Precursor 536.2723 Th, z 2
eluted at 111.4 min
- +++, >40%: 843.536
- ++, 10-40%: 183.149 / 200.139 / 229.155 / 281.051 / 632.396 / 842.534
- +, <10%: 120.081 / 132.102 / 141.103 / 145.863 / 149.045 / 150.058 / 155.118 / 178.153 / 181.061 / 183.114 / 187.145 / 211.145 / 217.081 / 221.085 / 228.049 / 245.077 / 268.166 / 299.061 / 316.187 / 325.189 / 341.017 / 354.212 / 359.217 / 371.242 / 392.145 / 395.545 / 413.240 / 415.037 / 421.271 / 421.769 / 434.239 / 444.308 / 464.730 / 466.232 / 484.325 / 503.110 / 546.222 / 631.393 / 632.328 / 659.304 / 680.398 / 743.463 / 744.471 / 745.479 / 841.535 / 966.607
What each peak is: 132.10 y1 +L, 229.16 y2 +P, 316.19 y3 +S, 413.24 y4 +P, 680.40 y7 +PGI, 245.08 b2 +DE, 392.15 b3 +F, 546.22 b5 +PG, 659.30 b6 +I, 211.15 y2-18, 217.08 a2, 120.08 imm(F)
Likeliest peptide: DEFPGIPSPL
Certainty: 99%
Modified residues: none
Explained intensity: 19%
Bonds covered: 7 of 9
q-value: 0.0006
From protein: Hemopexin (HPX, P02790)
Order not fixed by the main ion series: D1-E2, P4-G5

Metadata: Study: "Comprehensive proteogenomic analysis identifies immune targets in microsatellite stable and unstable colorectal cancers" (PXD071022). Taxon: Homo sapiens. Conditions of this sample: material: primary tumor tissue (colon); clinical group: colorectal adenocarcinoma; extract: HLA class I peptides (W6/32 immunoprecipitation). Proteolytic digestion was not part of the sample preparation. Data acquired on Orbitrap Ascend.